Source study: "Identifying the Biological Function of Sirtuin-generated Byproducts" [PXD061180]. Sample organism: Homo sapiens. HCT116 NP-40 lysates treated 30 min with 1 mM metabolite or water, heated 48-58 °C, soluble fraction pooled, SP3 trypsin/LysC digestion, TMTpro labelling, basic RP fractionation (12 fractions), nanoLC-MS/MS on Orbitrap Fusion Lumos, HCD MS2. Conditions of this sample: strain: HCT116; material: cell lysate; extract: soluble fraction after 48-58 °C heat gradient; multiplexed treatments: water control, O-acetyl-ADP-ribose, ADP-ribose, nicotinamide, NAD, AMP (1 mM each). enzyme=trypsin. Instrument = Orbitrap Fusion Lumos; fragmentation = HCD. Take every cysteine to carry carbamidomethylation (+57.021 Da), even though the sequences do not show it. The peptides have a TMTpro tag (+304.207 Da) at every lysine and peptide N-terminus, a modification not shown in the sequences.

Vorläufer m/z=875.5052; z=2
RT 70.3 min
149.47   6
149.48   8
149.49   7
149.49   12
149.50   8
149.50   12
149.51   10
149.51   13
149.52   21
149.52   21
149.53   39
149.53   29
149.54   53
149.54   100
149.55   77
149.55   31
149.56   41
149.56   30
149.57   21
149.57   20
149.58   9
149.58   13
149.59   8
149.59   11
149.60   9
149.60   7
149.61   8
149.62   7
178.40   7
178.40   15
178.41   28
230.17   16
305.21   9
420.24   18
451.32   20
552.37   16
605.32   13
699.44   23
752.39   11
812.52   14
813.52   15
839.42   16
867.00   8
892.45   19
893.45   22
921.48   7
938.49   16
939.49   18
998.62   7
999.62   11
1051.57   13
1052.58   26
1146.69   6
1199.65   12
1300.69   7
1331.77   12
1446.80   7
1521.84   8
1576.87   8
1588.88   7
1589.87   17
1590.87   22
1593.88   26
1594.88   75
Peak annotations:
* 451.32 = y_1
* 552.37 = y_2
* 699.44 = y_3
* 812.52 = y_4
* 998.62 = y_6
* 420.24 = b_1
* 605.32 = b_3
* 752.39 = b_4
* 839.42 = b_5
* 938.49 = b_6
* 1051.57 = b_7
* 305.21 = intact tag
* 939.49 = b_6 M+1
Likeliest peptide: DGQFSVLFTK 99%
Mods: only the fixed ones
Formula: C69[13C]14H130N14[15N]4O22
Calculated mass: 1748.9958 Da
Precursor error: +0.0 ppm
Intensity explained: 16%
Bonds covered: 8 of 9
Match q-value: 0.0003
From protein: Alpha-2-HS-glycoprotein (AHSG, P12763)
Protein positions: 122-131
Protein's organism: Bos taurus
Specificity: one end was not made by the enzyme